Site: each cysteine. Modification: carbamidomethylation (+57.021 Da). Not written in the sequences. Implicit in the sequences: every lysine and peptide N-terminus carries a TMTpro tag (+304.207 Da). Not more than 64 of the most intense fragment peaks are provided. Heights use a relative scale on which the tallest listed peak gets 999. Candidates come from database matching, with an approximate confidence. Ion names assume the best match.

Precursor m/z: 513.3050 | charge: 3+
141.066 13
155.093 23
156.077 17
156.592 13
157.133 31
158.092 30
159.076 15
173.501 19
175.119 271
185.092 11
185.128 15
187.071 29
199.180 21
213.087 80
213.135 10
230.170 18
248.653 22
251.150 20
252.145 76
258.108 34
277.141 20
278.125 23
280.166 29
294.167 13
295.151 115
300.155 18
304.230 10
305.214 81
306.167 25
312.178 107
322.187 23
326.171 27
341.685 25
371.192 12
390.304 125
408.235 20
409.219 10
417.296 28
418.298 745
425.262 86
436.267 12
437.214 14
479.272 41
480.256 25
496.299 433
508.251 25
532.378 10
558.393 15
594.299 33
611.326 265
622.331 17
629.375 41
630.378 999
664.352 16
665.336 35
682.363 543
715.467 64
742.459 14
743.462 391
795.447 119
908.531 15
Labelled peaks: {"y1+": 175.119, "y2+": 312.178, "y2++": 156.592, "y3+": 425.262, "y3++": 213.135, "y4+": 496.299, "y4++": 248.653, "y5+": 611.326, "y5++": 306.167, "y6+": 682.363, "y6++": 341.685, "y7+": 795.447, "y8+": 908.531, "b1+": 418.298, "b3+": 630.378, "b4+": 743.462, "y1-NH3+": 158.092, "y2-H2O+": 294.167, "y2-NH3+": 295.151, "y3-NH3+": 408.235, "y4-NH3+": 479.272, "y5-NH3+": 594.299, "y6-H2O+": 664.352, "y6-NH3+": 665.336, "a1+": 390.304, "a4+": 715.467, "internal-IA-CO": 157.133, "internal-AD-CO": 159.076, "internal-PD-CO": 185.092, "internal-IA": 185.128, "internal-AD": 187.071, "internal-PD": 213.087, "internal-LH": 251.150, "internal-ADA": 258.108, "internal-IAD": 300.155, "internal-ALH": 322.187, "internal-PDL": 326.171, "internal-IADA": 371.192, "internal-DALH": 437.214, "whole tag": 305.214}
Rank 1: LPDLIADALHR - near certain, 99%
Elemental formula: C63[13C]7H117N17[15N]2O19
Calculated monoisotopic mass: 1536.8949 Da
Stretches of unproven order: P2-D3

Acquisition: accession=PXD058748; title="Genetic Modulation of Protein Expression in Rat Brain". The sample comes from Rattus norvegicus. The digest was prepared with trypsin. Data were collected with HCD fragmentation on Orbitrap Fusion.